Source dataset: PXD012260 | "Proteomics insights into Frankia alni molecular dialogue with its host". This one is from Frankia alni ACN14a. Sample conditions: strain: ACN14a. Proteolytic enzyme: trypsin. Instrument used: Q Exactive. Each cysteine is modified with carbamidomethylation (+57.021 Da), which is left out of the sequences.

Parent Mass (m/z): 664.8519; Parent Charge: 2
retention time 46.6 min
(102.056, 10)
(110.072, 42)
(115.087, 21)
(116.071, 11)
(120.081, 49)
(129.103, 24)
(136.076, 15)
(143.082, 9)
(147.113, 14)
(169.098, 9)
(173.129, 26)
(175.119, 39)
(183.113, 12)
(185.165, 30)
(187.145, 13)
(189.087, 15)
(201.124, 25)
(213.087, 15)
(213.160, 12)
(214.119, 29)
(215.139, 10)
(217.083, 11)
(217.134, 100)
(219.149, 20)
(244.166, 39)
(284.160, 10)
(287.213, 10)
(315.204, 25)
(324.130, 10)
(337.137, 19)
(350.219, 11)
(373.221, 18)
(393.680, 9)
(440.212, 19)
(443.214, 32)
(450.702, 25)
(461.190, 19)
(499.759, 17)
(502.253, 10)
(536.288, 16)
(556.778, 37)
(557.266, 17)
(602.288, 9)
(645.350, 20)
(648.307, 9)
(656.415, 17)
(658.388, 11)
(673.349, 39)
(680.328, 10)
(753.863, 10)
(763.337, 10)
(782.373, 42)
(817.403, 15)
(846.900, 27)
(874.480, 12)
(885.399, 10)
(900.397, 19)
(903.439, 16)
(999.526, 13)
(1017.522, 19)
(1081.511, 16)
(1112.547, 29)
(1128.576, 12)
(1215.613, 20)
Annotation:
147.113 y1
244.166 y2
315.204 y3
1128.576 y10
1215.613 y11
201.124 b2
129.103 y1-H2O
183.113 b2-H2O
173.129 a2
102.056 imm(E)
Best match: ISEN[Deamidated]DIVEIAPK
Confidence in the match: moderate
Could also be: none in contention